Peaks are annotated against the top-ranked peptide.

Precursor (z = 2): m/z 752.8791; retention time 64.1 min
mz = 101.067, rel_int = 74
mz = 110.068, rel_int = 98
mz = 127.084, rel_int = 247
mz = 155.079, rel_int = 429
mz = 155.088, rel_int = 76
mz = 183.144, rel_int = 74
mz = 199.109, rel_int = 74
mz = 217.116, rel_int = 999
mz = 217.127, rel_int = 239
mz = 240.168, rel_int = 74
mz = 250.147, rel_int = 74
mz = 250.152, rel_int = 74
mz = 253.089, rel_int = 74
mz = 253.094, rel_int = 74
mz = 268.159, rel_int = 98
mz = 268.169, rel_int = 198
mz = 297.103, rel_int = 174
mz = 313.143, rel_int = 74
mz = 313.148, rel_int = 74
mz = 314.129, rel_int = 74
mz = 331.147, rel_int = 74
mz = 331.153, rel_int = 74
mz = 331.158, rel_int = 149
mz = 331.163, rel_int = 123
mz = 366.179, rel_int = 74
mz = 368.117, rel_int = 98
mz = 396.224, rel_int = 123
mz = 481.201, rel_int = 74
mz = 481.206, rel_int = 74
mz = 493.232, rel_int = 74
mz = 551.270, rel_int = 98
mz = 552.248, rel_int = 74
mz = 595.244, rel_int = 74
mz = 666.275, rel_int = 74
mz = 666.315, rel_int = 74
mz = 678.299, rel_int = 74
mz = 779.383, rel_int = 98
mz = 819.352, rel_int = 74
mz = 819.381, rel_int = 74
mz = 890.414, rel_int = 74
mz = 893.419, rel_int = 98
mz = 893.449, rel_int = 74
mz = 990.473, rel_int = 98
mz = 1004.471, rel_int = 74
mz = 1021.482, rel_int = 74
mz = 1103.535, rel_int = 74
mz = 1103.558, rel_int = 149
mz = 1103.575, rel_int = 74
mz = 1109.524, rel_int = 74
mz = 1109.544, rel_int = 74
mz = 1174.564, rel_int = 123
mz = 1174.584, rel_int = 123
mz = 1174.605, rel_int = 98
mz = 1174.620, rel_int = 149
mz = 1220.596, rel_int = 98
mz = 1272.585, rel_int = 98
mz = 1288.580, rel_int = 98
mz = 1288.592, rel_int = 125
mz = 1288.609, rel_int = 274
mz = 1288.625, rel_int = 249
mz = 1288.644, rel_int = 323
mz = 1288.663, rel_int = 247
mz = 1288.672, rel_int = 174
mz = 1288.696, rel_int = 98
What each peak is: {"y2": 217.116, "y3": 331.163, "y10": 1109.524, "b2": 155.079, "b3": 268.169, "b4": 396.224, "b9": 990.473, "b10": 1103.558, "b11": 1174.584, "b12": 1288.625, "y2-H2O": 199.109, "y3-H2O": 313.148, "y3-NH3": 314.129, "b3-H2O": 250.152, "b5-NH3": 493.232, "a3": 240.168, "internal DHL": 366.179, "internal LDDH": 481.206, "Imm-H": 110.068}
Possible sequences:
1. GPIQNLDDHLANPT	99%
PTMs: none
Formula: C64H101N19O23
Monoisotopic mass: 1503.7318 Da
Precursor mass error: +7.9 ppm
Explained intensity: 40%
Bonds covered: 7 of 13
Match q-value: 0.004
Measured neutral mass: 1503.744 Da
Order not shown by the fragments: G1-P2, N5-H9, P13-T14

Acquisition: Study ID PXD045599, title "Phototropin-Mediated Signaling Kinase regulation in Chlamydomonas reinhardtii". The sample was obtained from Chlamydomonas reinhardtii. Enzyme: trypsin. MS instrument: TripleTOF 5600.